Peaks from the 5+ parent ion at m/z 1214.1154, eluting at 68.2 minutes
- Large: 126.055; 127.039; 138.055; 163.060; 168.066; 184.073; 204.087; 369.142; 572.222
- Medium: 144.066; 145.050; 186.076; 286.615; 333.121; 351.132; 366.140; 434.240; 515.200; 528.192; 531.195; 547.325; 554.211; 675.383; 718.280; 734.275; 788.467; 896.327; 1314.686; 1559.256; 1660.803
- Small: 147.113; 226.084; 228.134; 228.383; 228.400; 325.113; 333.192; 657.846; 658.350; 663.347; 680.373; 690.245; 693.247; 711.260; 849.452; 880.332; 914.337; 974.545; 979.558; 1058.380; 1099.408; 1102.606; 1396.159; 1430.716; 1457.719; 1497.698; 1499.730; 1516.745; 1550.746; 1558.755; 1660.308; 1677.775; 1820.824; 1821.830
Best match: LNVPANASVLNGSC(+57.02)SDPDQWIQITWK plus an N-glycan near 3153 Da; its composition is open (0.90)
Precursor neutral mass: 6065.541 Da
Annotation:
138.055  HexNAc fragment oxonium
144.066  HexNAc fragment oxonium
147.113  y1
168.066  HexNAc-2H2O oxonium
186.076  HexNAc-H2O oxonium
204.087  HexNAc oxonium
228.134  b2
333.192  y2
366.140  HexHexNAc oxonium
434.240  y3
528.192  Hex2HexNAc oxonium
547.325  y4
657.846  y10^2+
658.350  y5-NH3
663.347  b7-NH3
675.383  y5
680.373  b7
788.467  y6
849.452  b9-NH3
974.545  y7
979.558  b10
1102.606  y8
1314.686  y10
1499.730  y12-NH3
1516.745  y12
1558.755  Y1^2+
1559.256  Y1^2+ iso1
1660.308  Y2^2+
1660.803  Y2^2+ iso1
1820.824  y15
1821.830  y15 iso1

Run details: Species listed for the study: Spodoptera frugiperda and Trichoplusia ni. Qualitative glycoproteomic survey of the native N-glycoproteome of insect cell lines used for recombinant protein production, looking for non-human glycan features such as phosphorylcholine and glucuronic acid. Whole-cell tryptic digests were enriched for glycopeptides by ion-pairing HILIC, and individual fractions were analysed by LC-MS/MS. These runs are fractions of a single pooled Sf9 sample. The sample: strain: Sf9; material: whole cell lysate; medium: IPL-41 medium without additives; time: 4 days; extract: tryptic glycopeptides, IP-HILIC enriched; fraction: IP-HILIC fraction 39. Peptides were generated by digestion with trypsin. Instrument: Orbitrap Exploris 480.